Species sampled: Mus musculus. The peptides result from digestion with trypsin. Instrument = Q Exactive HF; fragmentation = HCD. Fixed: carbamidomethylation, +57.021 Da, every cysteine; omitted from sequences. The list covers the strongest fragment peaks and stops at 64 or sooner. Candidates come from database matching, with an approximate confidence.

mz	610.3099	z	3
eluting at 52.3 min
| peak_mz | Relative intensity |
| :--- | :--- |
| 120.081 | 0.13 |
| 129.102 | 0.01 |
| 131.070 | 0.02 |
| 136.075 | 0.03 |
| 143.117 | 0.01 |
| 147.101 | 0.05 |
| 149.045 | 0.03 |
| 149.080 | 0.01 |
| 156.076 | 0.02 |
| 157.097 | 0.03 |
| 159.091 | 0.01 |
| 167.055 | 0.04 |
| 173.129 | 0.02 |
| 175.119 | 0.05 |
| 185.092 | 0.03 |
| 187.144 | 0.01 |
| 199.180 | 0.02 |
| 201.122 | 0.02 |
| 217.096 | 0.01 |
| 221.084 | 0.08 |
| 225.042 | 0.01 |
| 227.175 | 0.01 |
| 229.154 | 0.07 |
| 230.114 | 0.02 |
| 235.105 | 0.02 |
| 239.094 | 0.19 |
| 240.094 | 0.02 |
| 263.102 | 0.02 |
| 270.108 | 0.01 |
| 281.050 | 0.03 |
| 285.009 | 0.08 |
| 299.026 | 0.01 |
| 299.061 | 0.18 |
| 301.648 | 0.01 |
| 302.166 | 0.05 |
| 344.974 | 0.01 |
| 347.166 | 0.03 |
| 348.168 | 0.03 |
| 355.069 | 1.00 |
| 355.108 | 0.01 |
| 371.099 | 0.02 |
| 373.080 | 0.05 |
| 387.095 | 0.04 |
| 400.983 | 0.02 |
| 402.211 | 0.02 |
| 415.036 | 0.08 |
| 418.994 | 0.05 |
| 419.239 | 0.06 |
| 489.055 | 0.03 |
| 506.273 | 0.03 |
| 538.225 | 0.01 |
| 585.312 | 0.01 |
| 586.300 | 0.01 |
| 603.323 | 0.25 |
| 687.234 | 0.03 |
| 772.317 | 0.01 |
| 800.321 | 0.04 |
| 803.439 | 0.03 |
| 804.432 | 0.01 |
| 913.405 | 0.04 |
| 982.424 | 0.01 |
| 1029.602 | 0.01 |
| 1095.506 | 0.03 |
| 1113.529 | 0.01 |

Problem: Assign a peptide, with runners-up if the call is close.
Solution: FDGDDHILISIPSPFR [99%]

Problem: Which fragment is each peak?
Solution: 120.081 imm. F, 175.119 y1, 235.105 a2, 263.102 b2, 302.166 y5 2+, 402.211 y3-NH3, 419.239 y3, 506.273 y4, 585.312 y5-H2O, 586.300 y5-NH3, 603.323 y5, 687.234 b6, 800.321 b7, 803.439 y7, 913.405 b8, 1029.602 y9, 1095.506 b10-H2O, 1113.529 b10

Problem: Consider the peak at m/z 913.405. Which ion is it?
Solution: The ion b8 gives the peak at m/z 913.405; it corresponds to the first 8 residues (FDGDDHIL), charge 1+.